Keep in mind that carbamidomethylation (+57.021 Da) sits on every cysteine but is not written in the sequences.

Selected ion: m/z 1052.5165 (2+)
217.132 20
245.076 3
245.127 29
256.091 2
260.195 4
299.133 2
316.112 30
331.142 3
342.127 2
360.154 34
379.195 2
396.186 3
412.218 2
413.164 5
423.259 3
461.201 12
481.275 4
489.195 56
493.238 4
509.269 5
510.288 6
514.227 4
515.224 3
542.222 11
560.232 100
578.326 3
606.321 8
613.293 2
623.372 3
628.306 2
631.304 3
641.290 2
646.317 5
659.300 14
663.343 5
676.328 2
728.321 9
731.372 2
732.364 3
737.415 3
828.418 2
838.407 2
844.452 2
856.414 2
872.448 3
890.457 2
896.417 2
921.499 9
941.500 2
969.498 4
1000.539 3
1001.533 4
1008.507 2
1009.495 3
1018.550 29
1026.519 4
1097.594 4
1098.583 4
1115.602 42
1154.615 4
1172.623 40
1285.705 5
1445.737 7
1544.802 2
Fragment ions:
- 217.132: a2
- 245.076: internal DE
- 245.127: b2
- 260.195: y2
- 299.133: internal PSN
- 316.112: internal ADE
- 331.142: internal AVC
- 360.154: b3
- 379.195: internal PPPS
- 396.186: internal PPSN
- 412.218: internal PSNL
- 423.259: y3
- 461.201: a4
- 489.195: b4
- 493.238: internal PPPSN
- 509.269: internal PPSNL
- 510.288: y4
- 542.222: b5-H2O
- 560.232: b5
- 606.321: internal PPPSNL
- 623.372: y5
- 631.304: a6
- 641.290: b6-H2O
- 659.300: b6
- 737.415: y6
- 921.499: y8
- 1000.539: y9-H2O
- 1001.533: y9-NH3
- 1018.550: y9
- 1097.594: y10-H2O
- 1098.583: y10-NH3
- 1115.602: y10
- 1154.615: y11-H2O
- 1172.623: y11
- 1285.705: y12
- 1445.737: y13
- 1544.802: y14
Rank 1: (+26.02)-FADEAVCIGPPPSNLSYLK (0.90)
Modifications: an acetaldehyde adduct on the N-terminus
Calculated mass: 2103.0347 Da
Precursor error: -7.7 ppm
Intensity explained: 86%
Bonds covered: 15 of 18
Residues the ladder does not order: F1-A2, P12-S13, L18-K19

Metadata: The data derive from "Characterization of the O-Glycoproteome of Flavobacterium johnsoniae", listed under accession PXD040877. The specimen is from Flavobacterium johnsoniae UW101. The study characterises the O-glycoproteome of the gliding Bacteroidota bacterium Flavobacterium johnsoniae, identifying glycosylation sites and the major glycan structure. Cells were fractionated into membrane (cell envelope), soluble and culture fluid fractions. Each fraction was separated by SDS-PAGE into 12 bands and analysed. Experimental condition: strain: UW101; material: soluble fraction; extract: SDS-PAGE gel bands, trypsin digest. The peptides come from proteins digested with trypsin. Instrument for these spectra: Orbitrap Fusion Lumos.